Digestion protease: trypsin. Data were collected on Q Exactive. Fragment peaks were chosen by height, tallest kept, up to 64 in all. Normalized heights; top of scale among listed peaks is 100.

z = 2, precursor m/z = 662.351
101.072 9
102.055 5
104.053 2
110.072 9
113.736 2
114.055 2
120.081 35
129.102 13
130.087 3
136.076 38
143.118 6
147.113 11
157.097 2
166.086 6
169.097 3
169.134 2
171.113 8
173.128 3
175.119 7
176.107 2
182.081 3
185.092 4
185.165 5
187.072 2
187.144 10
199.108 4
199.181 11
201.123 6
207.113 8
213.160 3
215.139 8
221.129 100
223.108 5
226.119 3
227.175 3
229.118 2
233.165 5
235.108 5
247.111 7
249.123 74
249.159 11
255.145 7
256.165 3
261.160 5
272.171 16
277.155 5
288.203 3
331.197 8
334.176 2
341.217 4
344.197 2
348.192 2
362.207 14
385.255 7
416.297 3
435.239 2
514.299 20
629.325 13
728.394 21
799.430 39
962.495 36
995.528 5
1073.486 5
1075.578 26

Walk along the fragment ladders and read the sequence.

From precursor m/z 662.351 and charge 2+, the neutral mass comes to 1322.687 Da.

y ions: C-terminus first, starting mass water plus a proton (19.018):
y1 175.119: +156.101 = R
y2 272.171: +97.052 = P
y3 385.255: +113.084 = L/I
y4 514.299: +129.044 = E
y5 629.325: +115.026 = D
y6 728.394: +99.069 = V
y7 799.430: +71.036 = A
y8 962.495: +163.065 = Y
y9 1075.578: +113.083 = L/I
Taking the last y ion from MH+ leaves 248.12 = a gap consistent with F + T

b series, N-terminal residue first, counted from a proton (1.007):
b2 249.123: +248.116 = a gap consistent with F + T
b3 362.207: +113.084 = L/I

So far the sequence reads (248.116 Da)LYAVDELPR, with masses in place of the unread parts. Any L could be I.

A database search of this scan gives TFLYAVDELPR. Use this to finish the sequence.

- TF: calculated 248.116, observed 248.116
The whole peptide comes to 1322.687 Da, against 1322.687 measured.

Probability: 99%
Fragment assignments: imm E (102.055) | imm F (120.081) | imm Y (136.076) | AV-28 internal (143.118) | AV internal (171.113) | y1 (175.119) | YA-28 internal (207.113) | a2 (221.129) | FL-28 internal (233.165) | YA internal (235.108) | b2 (249.123) | LY-28 internal (249.159) | y2-17 (255.145) | FL internal (261.160) | y2 (272.171) | LY internal (277.155) | YAV internal (334.176) | b3-18 (344.197) | LYA internal (348.192) | b3 (362.207) | y3 (385.255) | y4 (514.299) | y5 (629.325) | y6 (728.394) | y7 (799.430) | y8 (962.495) | y9 (1075.578)